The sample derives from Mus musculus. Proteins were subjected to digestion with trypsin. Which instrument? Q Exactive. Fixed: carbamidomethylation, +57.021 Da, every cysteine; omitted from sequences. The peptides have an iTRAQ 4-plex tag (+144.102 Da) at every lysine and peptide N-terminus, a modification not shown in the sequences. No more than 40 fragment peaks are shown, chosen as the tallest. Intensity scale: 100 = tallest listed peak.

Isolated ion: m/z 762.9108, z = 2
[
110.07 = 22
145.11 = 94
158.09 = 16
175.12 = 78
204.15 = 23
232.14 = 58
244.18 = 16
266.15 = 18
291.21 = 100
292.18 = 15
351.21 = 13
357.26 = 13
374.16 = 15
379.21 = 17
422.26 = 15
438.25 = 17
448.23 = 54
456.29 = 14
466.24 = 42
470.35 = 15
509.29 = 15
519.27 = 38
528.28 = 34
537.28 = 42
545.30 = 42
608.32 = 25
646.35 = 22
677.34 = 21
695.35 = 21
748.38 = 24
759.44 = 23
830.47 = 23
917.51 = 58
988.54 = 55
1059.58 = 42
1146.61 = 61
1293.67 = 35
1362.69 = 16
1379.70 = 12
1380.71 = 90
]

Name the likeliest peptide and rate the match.
* SFSAASAITPSVSR: 0.99

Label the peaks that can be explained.
tag ion at 145.11, y1 at 175.12, y12 at 1146.61, y9 at 917.51, b1 at 232.14, y10 at 988.54, b3-18 at 448.23, b3 at 466.24, b4 at 537.28, y5 at 545.30, y11 at 1059.58, b4-18 at 519.27, y13 at 1293.67, y5-17 at 528.28, b5 at 608.32, b7-18 at 748.38, a1 at 204.15, y8 at 830.47, y7 at 759.44, y6 at 646.35, b6-18 at 677.34, b6 at 695.35, a3 at 438.25, b2 at 379.21, y1-17 at 158.09, a4 at 509.29, a2 at 351.21